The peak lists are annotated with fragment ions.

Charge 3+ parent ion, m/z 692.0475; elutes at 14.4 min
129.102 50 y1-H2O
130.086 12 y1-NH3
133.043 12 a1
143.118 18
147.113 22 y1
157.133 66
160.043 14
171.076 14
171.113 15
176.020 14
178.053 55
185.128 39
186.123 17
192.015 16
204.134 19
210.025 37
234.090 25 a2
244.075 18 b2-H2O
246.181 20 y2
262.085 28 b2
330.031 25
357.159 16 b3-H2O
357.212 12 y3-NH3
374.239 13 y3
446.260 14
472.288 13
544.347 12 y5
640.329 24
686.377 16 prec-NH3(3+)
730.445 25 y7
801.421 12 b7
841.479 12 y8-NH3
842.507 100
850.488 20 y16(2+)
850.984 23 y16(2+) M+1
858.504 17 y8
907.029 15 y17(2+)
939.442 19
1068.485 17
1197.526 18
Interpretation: C[Carbamidomethyl]TLGKLQETGKQSVAVQVK
Chance of being right: 99%
Mass error: -2.2 ppm | Matched intensity: 41% | Cleavages seen: 9 of 18 | Organism: Mus musculus | Order not shown by the fragments: C1-T2, G4-Q7, E8-K11, S13-V14, A15-V16

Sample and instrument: The biological source of the sample is Mus musculus. Conditions of this sample: material: testis lysate; treatment: immunoprecipitation with anti-SMG7. enzyme=trypsin. The measurements used LTQ Orbitrap Elite as the mass spectrometer and HCD for fragmentation.